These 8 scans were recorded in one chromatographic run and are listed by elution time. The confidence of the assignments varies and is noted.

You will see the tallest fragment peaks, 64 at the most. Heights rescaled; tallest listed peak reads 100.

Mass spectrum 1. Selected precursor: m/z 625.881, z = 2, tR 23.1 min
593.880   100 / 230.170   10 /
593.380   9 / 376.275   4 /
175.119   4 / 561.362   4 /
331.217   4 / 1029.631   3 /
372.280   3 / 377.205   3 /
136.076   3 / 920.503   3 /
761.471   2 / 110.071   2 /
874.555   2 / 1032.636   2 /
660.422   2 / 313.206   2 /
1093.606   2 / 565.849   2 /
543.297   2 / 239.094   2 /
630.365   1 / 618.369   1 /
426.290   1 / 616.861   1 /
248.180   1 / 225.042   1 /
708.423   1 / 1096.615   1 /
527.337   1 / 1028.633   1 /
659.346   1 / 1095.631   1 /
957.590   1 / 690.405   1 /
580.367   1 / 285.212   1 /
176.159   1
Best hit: (+229.16)-M(+15.99)ITVGQK(+229.16)
Chance of being right: 0.90
PTMs: a TMT 6/10/11-plex tag on the N-terminus, oxidation on M1 and a TMT 6/10/11-plex tag on K7 | Elemental formula: C49[13C]8H101N11[15N]2O15S | Calculated monoisotopic mass: 1249.7470 Da | Bond coverage: 5 of 6 | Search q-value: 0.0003 | Protein: Alkyl hydroperoxide reductase C (DQK91_16965, A0A6P1ZCI2) | Position in protein: 39-45 | Cleavage: one end was not made by the enzyme | Order taken from the database: G5-Q6
Ion assignments:
tag ion 230.170
y1 376.275
b1 377.205
b2-CH4SO 426.290
b3-CH4SO 527.337
prec-CH4SO++ 593.880
y4 660.422
b4 690.405
y5 761.471
y6 874.555

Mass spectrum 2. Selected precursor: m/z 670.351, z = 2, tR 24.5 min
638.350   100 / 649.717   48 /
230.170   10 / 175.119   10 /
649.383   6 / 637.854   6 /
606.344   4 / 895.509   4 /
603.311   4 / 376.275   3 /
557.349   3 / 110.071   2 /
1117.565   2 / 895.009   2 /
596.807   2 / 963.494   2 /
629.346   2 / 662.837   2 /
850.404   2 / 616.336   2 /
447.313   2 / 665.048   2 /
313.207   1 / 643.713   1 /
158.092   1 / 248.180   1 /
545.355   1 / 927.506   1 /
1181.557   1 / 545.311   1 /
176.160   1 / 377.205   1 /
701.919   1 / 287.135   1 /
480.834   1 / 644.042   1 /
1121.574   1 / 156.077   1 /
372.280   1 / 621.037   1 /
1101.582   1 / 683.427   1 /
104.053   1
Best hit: (+229.16)-M(+15.99)LGTVTGMER
Chance of being right: 0.65
Ion assignments:
immonium M 104.053
y1-NH3 158.092
y1 175.119
tag ion 230.170
y2-NH3 287.135
b1 377.205
prec-CH4SO++ 638.350
b5-CH4SO 683.427
y8 850.404
y9 963.494
b9-CH4SO 1101.582

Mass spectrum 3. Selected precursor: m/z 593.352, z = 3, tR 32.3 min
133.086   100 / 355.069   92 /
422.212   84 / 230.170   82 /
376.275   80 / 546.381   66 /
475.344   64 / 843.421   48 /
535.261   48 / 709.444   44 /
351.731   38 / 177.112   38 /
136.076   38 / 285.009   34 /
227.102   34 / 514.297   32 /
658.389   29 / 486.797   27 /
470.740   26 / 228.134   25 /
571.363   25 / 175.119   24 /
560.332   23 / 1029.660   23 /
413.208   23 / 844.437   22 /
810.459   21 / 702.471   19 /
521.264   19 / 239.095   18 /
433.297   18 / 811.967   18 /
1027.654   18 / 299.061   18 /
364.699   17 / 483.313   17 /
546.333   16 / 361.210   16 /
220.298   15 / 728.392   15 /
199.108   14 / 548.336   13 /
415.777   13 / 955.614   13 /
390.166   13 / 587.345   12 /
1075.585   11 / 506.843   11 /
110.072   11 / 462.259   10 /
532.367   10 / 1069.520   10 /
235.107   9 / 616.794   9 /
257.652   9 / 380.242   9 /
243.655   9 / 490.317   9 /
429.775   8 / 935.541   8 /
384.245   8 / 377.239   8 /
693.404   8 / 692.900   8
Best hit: (+229.16)-K(+229.16)DGVNFPVSVTR isolated at M+1
Chance of being right: 0.85
PTMs: a TMT 6/10/11-plex tag on the N-terminus and a TMT 6/10/11-plex tag on K1 | Elemental formula: C74[13C]8H135N19[15N]2O22 | Calculated monoisotopic mass: 1776.0300 Da | Bond coverage: 6 of 11 | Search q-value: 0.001 | Order taken from the database: K1-D2, P7-T11
Ion assignments:
y1 175.119
tag ion 230.170
b2++ 351.731
b3++ 380.242
b4++ 429.775
b5++ 486.797
b6++ 560.332
prec-NH3+++ 587.345
y6 658.389
b9-H2O++ 692.900
b9-H2O++ M+1 693.404
y10 1075.585

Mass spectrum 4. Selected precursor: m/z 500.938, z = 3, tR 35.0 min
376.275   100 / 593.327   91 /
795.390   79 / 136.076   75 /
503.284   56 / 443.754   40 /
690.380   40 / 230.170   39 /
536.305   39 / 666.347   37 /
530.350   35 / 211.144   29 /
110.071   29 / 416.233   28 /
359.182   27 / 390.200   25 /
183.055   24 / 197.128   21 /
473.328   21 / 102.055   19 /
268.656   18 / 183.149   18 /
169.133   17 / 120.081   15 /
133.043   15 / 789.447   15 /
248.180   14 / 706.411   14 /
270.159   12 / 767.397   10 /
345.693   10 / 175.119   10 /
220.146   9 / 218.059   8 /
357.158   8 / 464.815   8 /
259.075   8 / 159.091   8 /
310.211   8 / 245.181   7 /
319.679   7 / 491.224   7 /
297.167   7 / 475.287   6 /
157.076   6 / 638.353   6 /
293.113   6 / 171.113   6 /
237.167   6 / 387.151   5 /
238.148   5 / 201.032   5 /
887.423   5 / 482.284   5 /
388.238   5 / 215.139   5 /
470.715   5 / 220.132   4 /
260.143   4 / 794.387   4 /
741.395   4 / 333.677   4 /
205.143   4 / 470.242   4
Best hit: (+229.16)-C(+57.02)LYELGC(+57.02)K(+229.16)
Chance of being right: 0.99
PTMs: a TMT 6/10/11-plex tag on the N-terminus, carbamidomethylation on C1, carbamidomethylation on C7 and a TMT 6/10/11-plex tag on K8 | Elemental formula: C60[13C]8H111N13[15N]2O18S2 | Calculated monoisotopic mass: 1499.7882 Da | Bond coverage: 7 of 7 | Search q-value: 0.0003 | Protein: cytochrome-c3 hydrogenase (DQK91_07030, A0A6P1ZIM3) | Position in protein: 263-270 | Cleavage: one end was not made by the enzyme | Order taken from the database: none
Ion assignments:
immonium E 102.055
immonium C(cam) 133.043
immonium Y 136.076
LG internal 171.113
GC(+57.02) internal 218.059
tag ion 230.170
y2-NH3++ 260.143
y2++ 268.656
YE internal 293.113
y3++ 297.167
y1 376.275
b1 390.200
a2 475.287
b2 503.284
y2 536.305
y3 593.327
a3 638.353
b3 666.347
y4 706.411
a4 767.397
b4 795.390

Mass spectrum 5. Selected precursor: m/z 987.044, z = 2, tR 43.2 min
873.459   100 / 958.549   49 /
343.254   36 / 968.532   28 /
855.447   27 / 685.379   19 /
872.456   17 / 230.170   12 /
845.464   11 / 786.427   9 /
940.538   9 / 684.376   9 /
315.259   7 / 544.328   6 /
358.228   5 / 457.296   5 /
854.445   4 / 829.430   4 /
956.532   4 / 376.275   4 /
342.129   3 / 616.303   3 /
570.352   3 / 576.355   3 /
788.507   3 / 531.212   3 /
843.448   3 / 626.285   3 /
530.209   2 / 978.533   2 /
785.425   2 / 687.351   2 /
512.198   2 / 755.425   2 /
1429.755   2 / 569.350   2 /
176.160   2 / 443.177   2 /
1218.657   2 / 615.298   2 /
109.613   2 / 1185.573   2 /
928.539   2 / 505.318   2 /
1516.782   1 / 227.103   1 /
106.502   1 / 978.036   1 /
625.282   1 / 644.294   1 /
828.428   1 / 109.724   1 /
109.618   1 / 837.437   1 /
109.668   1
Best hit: (+229.16)-QVSPNPW(+31.99)DLVAEK(+229.16)
Chance of being right: 0.40
Ion assignments:
tag ion 230.170
b1 358.228
y1 376.275
b2 457.296
y2 505.318
b3 544.328
y3 576.355
b5 755.425
y5 788.507
prec-H2O++ 978.036
prec-NH3++ 978.533
b8 1185.573
y8 1218.657
y10 1429.755
y11 1516.782

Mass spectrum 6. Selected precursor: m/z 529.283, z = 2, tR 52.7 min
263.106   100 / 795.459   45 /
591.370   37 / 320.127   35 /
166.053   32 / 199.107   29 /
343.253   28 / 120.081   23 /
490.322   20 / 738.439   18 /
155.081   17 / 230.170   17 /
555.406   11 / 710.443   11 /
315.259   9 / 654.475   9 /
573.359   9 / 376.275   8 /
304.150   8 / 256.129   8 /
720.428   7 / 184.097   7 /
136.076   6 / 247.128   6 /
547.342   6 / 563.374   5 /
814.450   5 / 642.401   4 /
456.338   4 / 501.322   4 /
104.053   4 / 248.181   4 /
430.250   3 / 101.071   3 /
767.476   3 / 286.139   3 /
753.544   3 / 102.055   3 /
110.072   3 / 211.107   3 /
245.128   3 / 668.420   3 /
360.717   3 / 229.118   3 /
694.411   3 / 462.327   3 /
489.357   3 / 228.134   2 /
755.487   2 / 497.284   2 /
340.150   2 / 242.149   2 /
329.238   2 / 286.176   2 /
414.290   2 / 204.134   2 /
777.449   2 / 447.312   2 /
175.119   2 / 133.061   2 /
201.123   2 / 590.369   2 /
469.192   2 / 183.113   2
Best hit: (+229.16)-LFTFGPM(+15.99)
Chance of being right: 0.99
PTMs: a TMT 6/10/11-plex tag on the N-terminus and oxidation on M7 | Elemental formula: C48[13C]4H77N8[15N]O12S | Calculated monoisotopic mass: 1056.5517 Da | Bond coverage: 6 of 6 | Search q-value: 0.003 | Protein: Histidine--tRNA ligase (hisS, A0ABX6NHJ6) | Position in protein: 105-111 | Cleavage: one end was not made by the enzyme | Order taken from the database: none
Ion assignments:
y1-CH4SO 102.055
immonium M 104.053
immonium F 120.081
GP internal 155.081
y1 166.053
y2-CH4SO 199.107
tag ion 230.170
y3-CH4SO 256.129
y2 263.106
a1 315.259
y3 320.127
b1 343.253
a2 462.327
b2 490.322
prec-CH4SO++ 497.284
a3 563.374
b3-H2O 573.359
b3 591.370
a4 710.443
b4-H2O 720.428
b4 738.439
b5-H2O 777.449
b5 795.459

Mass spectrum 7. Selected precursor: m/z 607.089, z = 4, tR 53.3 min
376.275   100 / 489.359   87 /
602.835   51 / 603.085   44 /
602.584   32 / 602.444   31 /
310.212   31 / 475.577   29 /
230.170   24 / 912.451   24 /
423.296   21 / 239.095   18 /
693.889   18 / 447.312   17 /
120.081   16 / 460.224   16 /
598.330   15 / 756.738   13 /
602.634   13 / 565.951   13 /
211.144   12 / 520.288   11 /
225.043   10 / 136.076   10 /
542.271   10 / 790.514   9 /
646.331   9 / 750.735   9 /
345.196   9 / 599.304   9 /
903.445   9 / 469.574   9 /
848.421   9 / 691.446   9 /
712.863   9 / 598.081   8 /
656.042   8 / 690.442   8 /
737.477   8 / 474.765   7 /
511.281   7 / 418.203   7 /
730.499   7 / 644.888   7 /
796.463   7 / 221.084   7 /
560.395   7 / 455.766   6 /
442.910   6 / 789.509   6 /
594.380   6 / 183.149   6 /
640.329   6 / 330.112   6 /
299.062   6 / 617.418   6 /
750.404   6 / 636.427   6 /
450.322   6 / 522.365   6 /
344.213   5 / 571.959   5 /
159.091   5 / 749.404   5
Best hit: (+229.16)-DDMK(+229.16)PILDEAAQIIK(+229.16) and a calcium ion in place of two protons (+37.947 Da), position not fixed by the fragments
Chance of being right: 0.90
Protein: OmpA-like domain-containing protein (DQK91_12675, A0A6P1ZG84) | Position in protein: 248-262
Ion assignments:
PI-CO internal 183.149
PI internal 211.144
tag ion 230.170
b1 345.196
y1 376.275
b2 460.224
b4++ 474.765
y2 489.359
y7-H2O++ 511.281
y7++ 520.288
y3 602.444
prec-H2O++++ 602.584
prec-NH3++++ 602.835
prec-NH3++++ M+1 603.085
y13+++ 656.042
b8++ 693.889
y4 730.499
b11++ 848.421
b12-H2O++ 903.445
b12++ 912.451

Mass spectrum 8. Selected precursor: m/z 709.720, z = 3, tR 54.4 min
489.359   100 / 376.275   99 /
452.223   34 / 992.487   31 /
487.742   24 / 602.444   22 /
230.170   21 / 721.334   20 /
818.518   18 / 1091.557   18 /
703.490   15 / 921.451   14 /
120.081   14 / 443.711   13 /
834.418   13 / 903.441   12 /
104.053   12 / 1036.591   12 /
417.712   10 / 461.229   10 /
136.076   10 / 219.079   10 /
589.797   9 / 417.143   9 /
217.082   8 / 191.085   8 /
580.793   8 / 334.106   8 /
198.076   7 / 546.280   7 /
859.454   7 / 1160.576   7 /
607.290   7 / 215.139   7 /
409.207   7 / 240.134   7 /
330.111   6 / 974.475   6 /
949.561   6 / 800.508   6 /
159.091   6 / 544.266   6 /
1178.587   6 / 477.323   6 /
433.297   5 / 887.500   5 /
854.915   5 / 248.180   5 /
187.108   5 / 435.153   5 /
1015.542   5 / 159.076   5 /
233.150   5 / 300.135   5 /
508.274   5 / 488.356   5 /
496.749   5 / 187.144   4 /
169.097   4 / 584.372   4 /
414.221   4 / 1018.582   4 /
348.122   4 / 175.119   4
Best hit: (+229.16)-FN(+0.98)DNLSAVSMDTLLK(+229.16)
Chance of being right: 0.90
PTMs: a TMT 6/10/11-plex tag on the N-terminus, deamidation on N2 and a TMT 6/10/11-plex tag on K15 | Elemental formula: C88[13C]8H157N19[15N]2O30S | Calculated monoisotopic mass: 2126.1335 Da | Bond coverage: 12 of 14 | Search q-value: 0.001 | Protein: Iron-sulfur cluster carrier protein (DQK91_06910, A0A6P1ZIJ5) | Position in protein: 102-116 | Order taken from the database: F1-D3
Ion assignments:
immonium M 104.053
immonium F 120.081
SA internal 159.076
VS-H2O internal 169.097
VS internal 187.108
TL-CO internal 187.144
SM-CO internal 191.085
TL internal 215.139
DT internal 217.082
SM internal 219.079
tag ion 230.170
MDT-H2O internal 330.111
SMD internal 334.106
MDT internal 348.122
y1 376.275
SMDT internal 435.153
y2 489.359
y3 602.444
b3 607.290
y4 703.490
b4 721.334
y5-H2O 800.508
y5 818.518
b5 834.418
b6-H2O 903.441
b6 921.451
y6 949.561
b7-H2O 974.475
b7 992.487
y7-H2O 1018.582
y7 1036.591
b8 1091.557
b9-H2O 1160.576
b9 1178.587

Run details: The sample comes from Oceanidesulfovibrio marinus. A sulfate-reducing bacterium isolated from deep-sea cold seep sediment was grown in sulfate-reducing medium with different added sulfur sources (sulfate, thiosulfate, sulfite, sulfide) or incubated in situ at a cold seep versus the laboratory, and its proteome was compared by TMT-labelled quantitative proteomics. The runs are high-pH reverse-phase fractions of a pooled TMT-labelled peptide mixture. The sample: run type: fraction series; strain: CS1; material: cells. Peptides were produced with trypsin as the protease. Instrument = Q Exactive Plus; fragmentation = HCD.